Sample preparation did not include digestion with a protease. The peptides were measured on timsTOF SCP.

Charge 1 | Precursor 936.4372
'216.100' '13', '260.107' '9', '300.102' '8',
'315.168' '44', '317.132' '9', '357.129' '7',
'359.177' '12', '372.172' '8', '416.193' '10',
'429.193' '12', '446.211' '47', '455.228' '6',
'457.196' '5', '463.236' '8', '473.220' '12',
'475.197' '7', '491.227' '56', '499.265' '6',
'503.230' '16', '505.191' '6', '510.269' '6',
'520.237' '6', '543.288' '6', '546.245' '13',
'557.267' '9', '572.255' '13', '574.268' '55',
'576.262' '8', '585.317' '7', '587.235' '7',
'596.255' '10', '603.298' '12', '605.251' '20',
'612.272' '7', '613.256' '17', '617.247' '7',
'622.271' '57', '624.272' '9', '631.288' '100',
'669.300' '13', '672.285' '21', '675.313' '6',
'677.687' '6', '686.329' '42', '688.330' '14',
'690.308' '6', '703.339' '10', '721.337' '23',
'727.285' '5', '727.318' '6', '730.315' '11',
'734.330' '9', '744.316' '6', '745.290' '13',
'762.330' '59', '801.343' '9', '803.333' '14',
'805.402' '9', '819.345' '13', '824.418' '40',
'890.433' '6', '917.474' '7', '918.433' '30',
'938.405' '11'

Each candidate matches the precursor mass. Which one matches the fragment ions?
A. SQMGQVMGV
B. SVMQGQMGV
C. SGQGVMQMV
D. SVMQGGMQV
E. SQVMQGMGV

E: SQVMQGMGV.

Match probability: 99%
Fragment matches: [(216.100, "b2"), (260.107, "MQ internal"), (315.168, "b3"), (317.132, "MQG internal"), (359.177, "QVM internal"), (416.193, "VMQG internal"), (446.211, "b4"), (491.227, "y5"), (574.268, "b5"), (603.298, "a6"), (605.251, "y6-NH3"), (622.271, "y6"), (631.288, "b6"), (721.337, "y7"), (734.330, "a7"), (744.316, "b7-H2O"), (745.290, "b7-NH3"), (762.330, "b7"), (801.343, "b8-H2O"), (819.345, "b8"), (918.433, "precursor-H2O")]